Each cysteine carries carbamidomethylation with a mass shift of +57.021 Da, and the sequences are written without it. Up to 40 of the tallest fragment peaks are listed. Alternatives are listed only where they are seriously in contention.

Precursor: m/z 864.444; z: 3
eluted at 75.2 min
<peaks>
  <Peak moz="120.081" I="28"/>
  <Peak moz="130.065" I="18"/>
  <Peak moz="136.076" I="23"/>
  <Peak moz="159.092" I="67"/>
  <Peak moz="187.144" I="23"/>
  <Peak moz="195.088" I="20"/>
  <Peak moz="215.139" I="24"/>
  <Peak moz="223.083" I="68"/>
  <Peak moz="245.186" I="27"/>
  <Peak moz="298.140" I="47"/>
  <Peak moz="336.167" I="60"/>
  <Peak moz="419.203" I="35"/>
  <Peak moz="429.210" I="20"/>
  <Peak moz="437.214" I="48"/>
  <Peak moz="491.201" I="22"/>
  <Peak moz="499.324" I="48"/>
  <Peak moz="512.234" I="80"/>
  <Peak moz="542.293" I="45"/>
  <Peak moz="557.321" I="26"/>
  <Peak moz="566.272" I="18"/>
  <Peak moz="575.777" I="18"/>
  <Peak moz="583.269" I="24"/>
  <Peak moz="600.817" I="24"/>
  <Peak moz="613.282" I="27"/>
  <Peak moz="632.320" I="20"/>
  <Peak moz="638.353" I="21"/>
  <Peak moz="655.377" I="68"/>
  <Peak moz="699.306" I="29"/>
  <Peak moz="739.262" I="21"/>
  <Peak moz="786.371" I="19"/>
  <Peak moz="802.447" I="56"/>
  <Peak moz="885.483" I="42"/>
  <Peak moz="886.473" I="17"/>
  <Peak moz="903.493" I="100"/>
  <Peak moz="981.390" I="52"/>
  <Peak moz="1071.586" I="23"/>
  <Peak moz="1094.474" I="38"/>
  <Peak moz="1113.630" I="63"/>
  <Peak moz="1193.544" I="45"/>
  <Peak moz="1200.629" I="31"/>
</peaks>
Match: HGADEDNIELVWVPGAFEIPLAAK
Posterior probability: 90%
Elemental formula: C119H179N29O36 | Share of listed intensity explained: 29% | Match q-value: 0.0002 | From protein: 6,7-dimethyl-8-ribityllumazine synthase (ribH, A0A857DJX9) | Location: 41-64 | Species: Dehalobacter restrictus | Neutral mass: 2590.310 Da | Order taken from the database: H1-G2, A3-N7, I8-E9, W12-V13, P14-I19, P20-K24
Fragment assignments: 120.08 (imm F), 159.09 (imm W), 195.09 (b_2+), 491.20 (b_9++), 499.32 (y_5+), 557.32 (y_11++), 739.26 (b_7+), 981.39 (b_9+), 1094.47 (b_10+), 1113.63 (y_11+), 1193.54 (b_11+)

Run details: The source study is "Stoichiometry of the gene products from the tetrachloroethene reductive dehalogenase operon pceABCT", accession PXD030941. The sample under study is from Dehalobacter restrictus. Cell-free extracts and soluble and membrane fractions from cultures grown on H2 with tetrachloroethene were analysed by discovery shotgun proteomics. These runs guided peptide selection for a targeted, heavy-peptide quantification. Cleaved with trypsin. Recorded with HCD fragmentation (instrument: Orbitrap Exploris 480).